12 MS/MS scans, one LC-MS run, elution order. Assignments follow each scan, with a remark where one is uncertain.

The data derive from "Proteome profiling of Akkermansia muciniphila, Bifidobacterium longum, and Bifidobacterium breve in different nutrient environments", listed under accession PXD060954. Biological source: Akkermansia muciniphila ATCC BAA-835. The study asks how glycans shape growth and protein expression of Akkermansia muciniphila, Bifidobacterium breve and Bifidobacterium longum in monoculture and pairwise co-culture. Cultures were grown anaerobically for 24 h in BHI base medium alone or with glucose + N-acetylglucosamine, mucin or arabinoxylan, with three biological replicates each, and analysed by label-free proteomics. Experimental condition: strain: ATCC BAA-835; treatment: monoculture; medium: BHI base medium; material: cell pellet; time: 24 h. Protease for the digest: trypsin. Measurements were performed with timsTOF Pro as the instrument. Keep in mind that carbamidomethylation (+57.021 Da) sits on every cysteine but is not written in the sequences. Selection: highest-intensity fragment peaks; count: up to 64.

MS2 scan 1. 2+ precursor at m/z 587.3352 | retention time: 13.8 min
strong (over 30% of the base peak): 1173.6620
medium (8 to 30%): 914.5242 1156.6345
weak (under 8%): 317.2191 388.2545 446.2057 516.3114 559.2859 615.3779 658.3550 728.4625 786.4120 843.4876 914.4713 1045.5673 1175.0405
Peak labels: y3 = 317.2191 | y4 = 388.2545 | b4 = 446.2057 | y5 = 516.3114 | b5 = 559.2859 | y6 = 615.3779 | b6 = 658.3550 | y7 = 728.4625 | b7 = 786.4120 | y8 = 843.4876 | b9 = 914.4713 | y9 = 914.5242 | y10 = 1045.5673 | parent = 1173.6620
Call: KMADIVQAGLK
Confidence in the match: secure, 99%
Could also be: none
Mods: none
Calculated mass: 1172.6587 Da
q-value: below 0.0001
Precursor neutral mass: 1172.656 Da

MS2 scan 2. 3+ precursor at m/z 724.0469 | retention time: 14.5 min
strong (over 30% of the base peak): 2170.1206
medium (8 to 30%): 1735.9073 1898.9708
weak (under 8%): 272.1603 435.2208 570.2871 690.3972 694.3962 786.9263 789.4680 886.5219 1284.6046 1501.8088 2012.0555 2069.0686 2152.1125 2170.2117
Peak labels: b3 = 272.1603 | b4 = 435.2208 | y6 = 690.3972 | y14^2 = 786.9263 | y7 = 789.4680 | y8 = 886.5219 | b11 = 1284.6046 | y13 = 1501.8088 | y15 = 1735.9073 | y16 = 1898.9708 | y17 = 2012.0555 | y18 = 2069.0686 | parent = 2170.1206
Call: TGIYYADEKDKPVIETSLK
Confidence in the match: secure, 99%
Could also be: none
Mods: none
Calculated mass: 2169.1205 Da
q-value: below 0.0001
Precursor neutral mass: 2169.119 Da

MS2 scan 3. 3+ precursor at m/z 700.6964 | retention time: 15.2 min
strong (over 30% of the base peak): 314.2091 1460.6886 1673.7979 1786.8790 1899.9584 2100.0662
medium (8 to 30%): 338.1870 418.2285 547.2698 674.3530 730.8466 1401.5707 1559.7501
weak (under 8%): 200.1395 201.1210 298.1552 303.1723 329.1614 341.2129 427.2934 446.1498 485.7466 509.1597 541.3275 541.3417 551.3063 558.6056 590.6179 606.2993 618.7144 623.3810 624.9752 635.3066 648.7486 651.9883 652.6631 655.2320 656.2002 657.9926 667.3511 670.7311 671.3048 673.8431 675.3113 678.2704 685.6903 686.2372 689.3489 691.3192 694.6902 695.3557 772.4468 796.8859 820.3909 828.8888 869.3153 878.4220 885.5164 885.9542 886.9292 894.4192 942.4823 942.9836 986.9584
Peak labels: b2 = 201.1210 | b3 = 314.2091 | y6^2 = 338.1870 | y4 = 418.2285 | b4 = 427.2934 | b5 = 541.3275 | y5 = 547.2698 | b6-NH3 = 623.3810 | parent-H2O^3 = 694.6902 | y13^2 = 730.8466 | y15-NH3^2 = 828.8888 | y13 = 1460.6886 | y14 = 1559.7501 | y15 = 1673.7979 | y16 = 1786.8790 | y17 = 1899.9584 | parent = 2100.0662
Call: TVLLNVDNDEQAIKEPSSK
Confidence in the match: probable, 90%
Could also be: none
Mods: none
Calculated mass: 2099.0746 Da
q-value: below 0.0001
Precursor neutral mass: 2099.067 Da

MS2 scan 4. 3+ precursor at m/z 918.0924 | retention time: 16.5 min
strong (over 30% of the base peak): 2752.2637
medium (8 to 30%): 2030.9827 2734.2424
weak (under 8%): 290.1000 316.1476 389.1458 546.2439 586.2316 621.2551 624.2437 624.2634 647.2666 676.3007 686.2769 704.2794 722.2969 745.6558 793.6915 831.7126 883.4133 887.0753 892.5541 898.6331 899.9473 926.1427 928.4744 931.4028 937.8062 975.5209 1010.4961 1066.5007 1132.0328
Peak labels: b3 = 316.1476 | b6 = 621.2551 | b7-H2O = 704.2794 | b7 = 722.2969 | y14^2 = 883.4133 | y18^2 = 1066.5007 | y19^2 = 1132.0328 | y17 = 2030.9827 | parent = 2752.2637
Call: VDTSSMTPPANFHDDYANRPEFLK
Confidence in the match: uncertain, 60%
Could also be: anything else (uncertain, 40%)
Precursor neutral mass: 2751.255 Da

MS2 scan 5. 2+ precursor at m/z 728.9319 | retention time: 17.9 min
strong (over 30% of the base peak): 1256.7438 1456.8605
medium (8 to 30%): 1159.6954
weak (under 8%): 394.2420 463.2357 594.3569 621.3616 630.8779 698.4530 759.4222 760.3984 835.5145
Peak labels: y6 = 698.4530 | b8 = 759.4222 | y7 = 835.5145 | y11 = 1159.6954 | y12 = 1256.7438 | parent = 1456.8605
Call: SLPPGGLHPLTIVR
Confidence in the match: probable, 90%
Could also be: none
Mods: none
Calculated mass: 1455.8562 Da
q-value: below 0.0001
Precursor neutral mass: 1455.849 Da

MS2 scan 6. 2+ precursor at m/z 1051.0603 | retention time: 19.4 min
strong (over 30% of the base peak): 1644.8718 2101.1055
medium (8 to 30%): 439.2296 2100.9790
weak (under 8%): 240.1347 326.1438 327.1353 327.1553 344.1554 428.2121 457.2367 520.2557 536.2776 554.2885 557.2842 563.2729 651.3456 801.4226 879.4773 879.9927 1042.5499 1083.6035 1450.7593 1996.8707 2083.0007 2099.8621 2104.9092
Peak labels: b4-H2O = 326.1438 | b4 = 344.1554 | b5-H2O = 439.2296 | b5 = 457.2367 | y4 = 520.2557 | b6-H2O = 536.2776 | b6 = 554.2885 | b7 = 651.3456 | y7 = 801.4226 | y17^2 = 879.4773 | y14 = 1450.7593 | y16 = 1644.8718 | parent = 2101.1055
Call: NAASIPPPPSSPAIPALNMQK
Confidence in the match: probable, 90%
Could also be: none
Mods: none
Calculated mass: 2100.1038 Da
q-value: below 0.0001
Precursor neutral mass: 2100.106 Da

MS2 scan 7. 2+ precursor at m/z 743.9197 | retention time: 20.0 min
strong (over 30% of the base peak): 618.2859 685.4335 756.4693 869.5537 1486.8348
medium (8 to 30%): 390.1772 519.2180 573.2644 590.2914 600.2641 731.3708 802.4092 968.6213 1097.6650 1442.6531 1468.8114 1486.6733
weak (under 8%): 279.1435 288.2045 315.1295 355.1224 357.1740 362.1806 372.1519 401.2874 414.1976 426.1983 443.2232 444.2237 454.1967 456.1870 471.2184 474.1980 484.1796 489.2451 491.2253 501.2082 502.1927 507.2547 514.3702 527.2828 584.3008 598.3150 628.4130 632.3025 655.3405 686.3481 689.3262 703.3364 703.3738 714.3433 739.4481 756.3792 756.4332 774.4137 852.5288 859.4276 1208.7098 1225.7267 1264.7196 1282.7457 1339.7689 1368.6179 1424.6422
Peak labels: y2 = 288.2045 | GQE internal = 315.1295 | QEV internal = 357.1740 | a4 = 362.1806 | GGQE internal = 372.1519 | b4 = 390.1772 | y3 = 401.2874 | GQEV internal = 414.1976 | a5 = 491.2253 | b5-H2O = 501.2082 | b5-NH3 = 502.1927 | y4 = 514.3702 | b5 = 519.2180 | a6 = 590.2914 | b6 = 618.2859 | y5 = 628.4130 | y6 = 685.4335 | a7 = 703.3738 | b7-NH3 = 714.3433 | b7 = 731.3708 | y7-NH3 = 739.4481 | y7 = 756.4693 | a8 = 774.4137 | b8 = 802.4092 | y8-NH3 = 852.5288 | b9 = 859.4276 | y8 = 869.5537 | y9 = 968.6213 | y10 = 1097.6650 | y11-NH3 = 1208.7098 | y11 = 1225.7267 | y12 = 1282.7457 | y13 = 1339.7689 | parent = 1486.8348
Call: FGGQEVIAGNIIIR
Confidence in the match: secure, 99%
Could also be: none
Mods: none
Calculated mass: 1485.8304 Da
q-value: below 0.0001
Precursor neutral mass: 1485.825 Da

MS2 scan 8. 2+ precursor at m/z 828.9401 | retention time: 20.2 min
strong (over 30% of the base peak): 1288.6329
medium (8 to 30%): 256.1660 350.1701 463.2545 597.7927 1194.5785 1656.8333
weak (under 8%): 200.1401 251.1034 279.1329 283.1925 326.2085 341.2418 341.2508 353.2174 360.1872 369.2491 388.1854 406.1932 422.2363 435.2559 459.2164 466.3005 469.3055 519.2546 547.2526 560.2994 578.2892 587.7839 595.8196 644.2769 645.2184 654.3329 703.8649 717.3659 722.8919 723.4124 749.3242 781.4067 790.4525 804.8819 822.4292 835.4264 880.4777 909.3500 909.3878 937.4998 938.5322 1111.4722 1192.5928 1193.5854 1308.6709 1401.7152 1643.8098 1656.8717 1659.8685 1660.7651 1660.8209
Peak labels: b3 = 256.1660 | a4 = 341.2508 | b4 = 369.2491 | b5 = 466.3005 | y9^2 = 519.2546 | y11-NH3^2 = 587.7839 | y7 = 835.4264 | y12 = 1288.6329 | y13 = 1401.7152 | parent = 1656.8717
Call: ALALPPGMAVCTLSQK
Confidence in the match: probable, 90%
Could also be: none
Mods: only the fixed ones
Calculated mass: 1655.8739 Da
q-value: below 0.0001
Precursor neutral mass: 1655.866 Da
Likely also present: SYVLPCGVASALYEK/2 at m/z 828.92, with b2 = 251.1034 | b3 = 350.1701 | b4 = 463.2545 | y7 = 781.4067 | y8 = 880.4777 | y9 = 937.4998 | y11 = 1194.5785

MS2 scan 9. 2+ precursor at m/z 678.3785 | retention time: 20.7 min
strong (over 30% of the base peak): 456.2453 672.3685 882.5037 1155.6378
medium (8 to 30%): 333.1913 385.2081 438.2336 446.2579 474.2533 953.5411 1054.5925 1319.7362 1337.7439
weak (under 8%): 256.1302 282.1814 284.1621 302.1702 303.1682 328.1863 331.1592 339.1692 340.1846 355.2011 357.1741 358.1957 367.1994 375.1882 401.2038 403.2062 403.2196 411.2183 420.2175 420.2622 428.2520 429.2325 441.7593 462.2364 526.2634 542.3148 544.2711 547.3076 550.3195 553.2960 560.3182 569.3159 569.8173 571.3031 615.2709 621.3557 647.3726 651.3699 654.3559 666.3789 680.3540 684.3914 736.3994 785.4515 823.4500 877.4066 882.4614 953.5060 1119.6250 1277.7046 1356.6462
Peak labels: API internal = 282.1814 | b3-H2O = 284.1621 | b3 = 302.1702 | y2 = 333.1913 | PLE internal = 340.1846 | b4-H2O = 385.2081 | b4 = 403.2196 | y7^2 = 441.7593 | a5 = 446.2579 | b5-H2O = 456.2453 | y3 = 462.2364 | b5 = 474.2533 | PLEW internal = 526.2634 | PIPLE internal = 550.3195 | b6-H2O = 553.2960 | y10-H2O^2 = 569.3159 | y10-NH3^2 = 569.8173 | b6 = 571.3031 | y5-H2O = 654.3559 | b7-H2O = 666.3789 | y5 = 672.3685 | b7 = 684.3914 | PIPLEW internal = 736.3994 | y6 = 785.4515 | y7 = 882.5037 | y8 = 953.5411 | y9 = 1054.5925 | y10 = 1155.6378
Call: TVTTAPIPLEWK
Confidence in the match: secure, 99%
Could also be: none
Mods: none
Calculated mass: 1354.7497 Da
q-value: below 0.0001
Precursor neutral mass: 1354.742 Da

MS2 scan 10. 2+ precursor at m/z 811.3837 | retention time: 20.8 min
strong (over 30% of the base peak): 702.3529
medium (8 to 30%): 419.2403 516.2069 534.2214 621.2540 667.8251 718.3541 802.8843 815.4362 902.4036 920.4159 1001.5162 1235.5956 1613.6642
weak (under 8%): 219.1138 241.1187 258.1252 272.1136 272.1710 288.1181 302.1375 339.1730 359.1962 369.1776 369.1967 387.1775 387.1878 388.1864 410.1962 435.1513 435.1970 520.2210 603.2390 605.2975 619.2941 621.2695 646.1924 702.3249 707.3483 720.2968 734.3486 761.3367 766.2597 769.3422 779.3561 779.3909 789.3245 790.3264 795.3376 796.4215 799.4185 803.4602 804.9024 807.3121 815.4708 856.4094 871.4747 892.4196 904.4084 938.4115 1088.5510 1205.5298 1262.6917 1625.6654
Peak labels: y2 = 272.1710 | b3 = 288.1181 | b4-H2O = 369.1776 | b4 = 387.1878 | y3 = 419.2403 | b5-H2O = 516.2069 | VM[+15.9949]SW internal = 520.2210 | b5 = 534.2214 | b6-H2O = 603.2390 | y5 = 605.2975 | b6 = 621.2540 | y11^2 = 667.8251 | y6 = 702.3529 | y12^2 = 718.3541 | parent-CH4SO^2 = 779.3909 | b7-H2O = 789.3245 | y7 = 815.4362 | a8 = 892.4196 | b8-H2O = 902.4036 | b8 = 920.4159 | y8 = 1001.5162 | y9 = 1088.5510 | y10 = 1235.5956
Call: GETVM[+15.9949]SWLPGEFPR
Confidence in the match: secure, 99%
Could also be: none
Mods: oxidation on M5
Calculated mass: 1620.7606 Da
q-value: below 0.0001
Precursor neutral mass: 1620.753 Da

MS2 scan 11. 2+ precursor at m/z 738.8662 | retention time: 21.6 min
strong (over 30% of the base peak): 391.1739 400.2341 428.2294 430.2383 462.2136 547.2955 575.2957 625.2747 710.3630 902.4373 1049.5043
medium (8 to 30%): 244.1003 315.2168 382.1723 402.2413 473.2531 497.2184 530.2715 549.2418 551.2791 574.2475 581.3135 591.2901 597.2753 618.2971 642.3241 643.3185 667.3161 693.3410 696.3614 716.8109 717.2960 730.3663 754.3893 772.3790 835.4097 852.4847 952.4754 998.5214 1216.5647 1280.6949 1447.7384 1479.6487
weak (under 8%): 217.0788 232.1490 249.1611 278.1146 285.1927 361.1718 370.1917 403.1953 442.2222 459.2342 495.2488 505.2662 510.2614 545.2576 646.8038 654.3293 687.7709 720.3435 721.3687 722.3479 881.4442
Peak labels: y7^2 = 370.1917 | GWF internal = 391.1739 | a4 = 400.2341 | b4 = 428.2294 | y4 = 430.2383 | WFY internal = 497.2184 | y5 = 545.2576 | b5 = 575.2957 | y10^2 = 618.2971 | y6 = 642.3241 | y11^2 = 646.8038 | b6-H2O = 720.3435 | y7-H2O = 721.3687 | y7-NH3 = 722.3479 | parent-NH3^2 = 730.3663 | b7 = 835.4097 | y8 = 902.4373 | y9 = 1049.5043
Call: ALGWFYPPDPASR
Confidence in the match: secure, 99%
Could also be: none
Mods: none
Calculated mass: 1475.7197 Da
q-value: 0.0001
Precursor neutral mass: 1475.718 Da

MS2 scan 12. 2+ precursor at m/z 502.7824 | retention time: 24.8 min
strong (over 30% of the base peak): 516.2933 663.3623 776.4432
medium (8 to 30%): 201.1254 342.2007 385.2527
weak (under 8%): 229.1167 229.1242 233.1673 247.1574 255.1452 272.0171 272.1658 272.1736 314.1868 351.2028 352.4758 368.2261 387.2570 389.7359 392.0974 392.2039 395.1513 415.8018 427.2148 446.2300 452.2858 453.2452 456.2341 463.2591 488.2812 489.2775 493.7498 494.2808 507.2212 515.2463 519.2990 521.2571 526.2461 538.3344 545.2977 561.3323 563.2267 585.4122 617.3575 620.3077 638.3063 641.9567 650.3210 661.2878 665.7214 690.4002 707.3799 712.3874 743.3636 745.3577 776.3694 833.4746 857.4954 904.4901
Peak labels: a2 = 201.1254 | b2 = 229.1167 | y2-NH3 = 255.1452 | y2 = 272.1736 | b3 = 342.2007 | y3-NH3 = 368.2261 | y3 = 385.2527 | y4 = 516.2933 | b5 = 620.3077 | y5 = 663.3623 | y6 = 776.4432
Call: DLLFMLPR
Confidence in the match: secure, 99%
Could also be: none
Mods: none
Calculated mass: 1003.5525 Da
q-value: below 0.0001
Precursor neutral mass: 1003.550 Da